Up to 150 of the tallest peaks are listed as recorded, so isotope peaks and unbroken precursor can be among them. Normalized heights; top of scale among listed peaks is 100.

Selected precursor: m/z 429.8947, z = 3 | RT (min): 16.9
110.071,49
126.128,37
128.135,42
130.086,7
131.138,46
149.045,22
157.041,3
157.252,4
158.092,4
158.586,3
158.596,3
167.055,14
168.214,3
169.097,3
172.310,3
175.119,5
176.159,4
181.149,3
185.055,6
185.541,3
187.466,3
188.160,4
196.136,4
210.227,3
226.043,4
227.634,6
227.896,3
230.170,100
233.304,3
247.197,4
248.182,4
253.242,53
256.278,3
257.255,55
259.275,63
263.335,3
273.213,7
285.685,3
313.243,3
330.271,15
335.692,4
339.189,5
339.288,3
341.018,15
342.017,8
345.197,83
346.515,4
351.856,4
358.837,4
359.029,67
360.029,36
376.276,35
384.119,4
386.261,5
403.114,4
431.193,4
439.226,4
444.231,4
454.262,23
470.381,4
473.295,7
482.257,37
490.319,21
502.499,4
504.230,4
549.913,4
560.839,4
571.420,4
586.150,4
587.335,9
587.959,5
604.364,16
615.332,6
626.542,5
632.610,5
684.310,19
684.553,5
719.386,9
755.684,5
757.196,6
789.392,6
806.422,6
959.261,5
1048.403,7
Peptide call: (+229.16)-DHSDNNK(+229.16)
Confidence in the match: almost certain, 99%
Runners-up: none found
Precursor error: +0.2 ppm
Bonds covered: 6 of 6
Protein: Sulfhydryl light chain (MGAL_10B068363, A0A8B6GZU4)
Residues: 59-65
Organism: Mytilus galloprovincialis
Observed mass: 1286.662 Da
Peak assignments:
110.07  immonium H
126.13  reporter ion
128.14  reporter ion
131.14  reporter ion
230.17  intact tag
345.20  b1
376.28  y1
454.26  a2
473.30  y2-17
482.26  b2
490.32  y2
587.34  y3-17
604.36  y3
684.31  b4
719.39  y4
789.39  y5-17
806.42  y5

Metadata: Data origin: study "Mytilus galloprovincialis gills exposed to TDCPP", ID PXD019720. In terms of species, the sample is from Mytilus galloprovincialis. Experimental condition: run type: fraction series; material: gills; mixed conditions: control, solvent control (acetone) and TDCPP 10 µg/L at 7 and 28 days; extract: high pH reversed-phase peptide fraction; fraction: fraction 1. The digesting enzyme was trypsin. Mass spectrometer: LTQ Orbitrap Elite.